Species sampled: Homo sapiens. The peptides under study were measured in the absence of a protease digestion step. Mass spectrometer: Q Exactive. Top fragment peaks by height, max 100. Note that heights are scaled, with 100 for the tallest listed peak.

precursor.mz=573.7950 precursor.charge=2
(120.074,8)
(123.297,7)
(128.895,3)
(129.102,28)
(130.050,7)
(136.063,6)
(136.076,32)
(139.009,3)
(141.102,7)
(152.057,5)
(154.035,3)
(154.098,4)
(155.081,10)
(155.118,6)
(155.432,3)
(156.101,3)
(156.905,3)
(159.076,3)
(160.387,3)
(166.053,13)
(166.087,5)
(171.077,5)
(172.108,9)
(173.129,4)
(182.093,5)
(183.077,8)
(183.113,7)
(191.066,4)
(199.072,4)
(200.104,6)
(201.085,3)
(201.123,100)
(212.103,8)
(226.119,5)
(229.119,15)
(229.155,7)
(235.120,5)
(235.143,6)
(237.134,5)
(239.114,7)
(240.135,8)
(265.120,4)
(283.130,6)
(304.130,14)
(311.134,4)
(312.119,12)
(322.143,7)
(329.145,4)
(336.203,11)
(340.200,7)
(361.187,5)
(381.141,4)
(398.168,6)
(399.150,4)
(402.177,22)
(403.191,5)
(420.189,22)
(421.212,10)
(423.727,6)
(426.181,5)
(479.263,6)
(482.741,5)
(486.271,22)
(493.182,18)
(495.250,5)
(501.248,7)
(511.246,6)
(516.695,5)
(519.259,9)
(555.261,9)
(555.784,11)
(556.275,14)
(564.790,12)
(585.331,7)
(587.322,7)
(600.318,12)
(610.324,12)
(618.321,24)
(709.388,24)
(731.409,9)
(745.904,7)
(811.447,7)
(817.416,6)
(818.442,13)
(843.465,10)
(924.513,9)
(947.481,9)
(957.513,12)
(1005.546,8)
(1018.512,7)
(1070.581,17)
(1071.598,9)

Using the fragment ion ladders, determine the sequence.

The precursor ion (m/z 573.7950, charge 2+) has a neutral mass of 1145.575 Da.

y series | from C-terminus | start H2O + H+ (19.018):
y2 283.130: +264.112 = a gap (could be T + Y, in either order)
y3 420.189: +137.059 = H
y4 519.259: +99.070 = V
y5 618.321: +99.062 = V
y6 731.409: +113.088 = L/I
y7 818.442: +87.033 = S
y8 947.481: +129.039 = E
y9 1018.512: +71.031 = A
From the end of the y ladder to the whole peptide (MH+): 128.07 = Q

Beginning at a proton (1.007), read the b ions from the N-terminus:
b2 200.104: +199.097 = a gap (could be A + Q, in either order)
b3 329.145: +129.041 = E

So far the sequence reads QAESLVVH[264.112], with masses in place of the unread parts. L stands for leucine or isoleucine, which have the same mass.

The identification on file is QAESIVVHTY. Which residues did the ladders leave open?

264.112 = TY (calculated 264.111)
Total: 1145.572 Da calculated, 1145.575 Da from the precursor.

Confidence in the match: near certain
Interpreted peaks: 136.076 (imm(Y)); 172.108 (a(2)); 182.093 (b(2)-H2O); 183.077 (b(2)-NH3); 200.104 (b(2)); 265.120 (y(2)-H2O); 283.130 (y(2)); 311.134 (b(3)-H2O); 312.119 (b(3)-NH3); 329.145 (b(3)); 336.203 (VVH internal); 398.168 (b(4)-H2O); 399.150 (b(4)-NH3); 402.177 (y(3)-H2O); 420.189 (y(3)); 423.727 (b(8)-H2O²⁺); 501.248 (y(4)-H2O); 511.246 (b(5)-H2O); 519.259 (y(4)); 564.790 (p-H2O²⁺); 600.318 (y(5)-H2O); 610.324 (b(6)-H2O); 618.321 (y(5)); 709.388 (b(7)-H2O); 731.409 (y(6)); 818.442 (y(7)); 947.481 (y(8)); 1018.512 (y(9))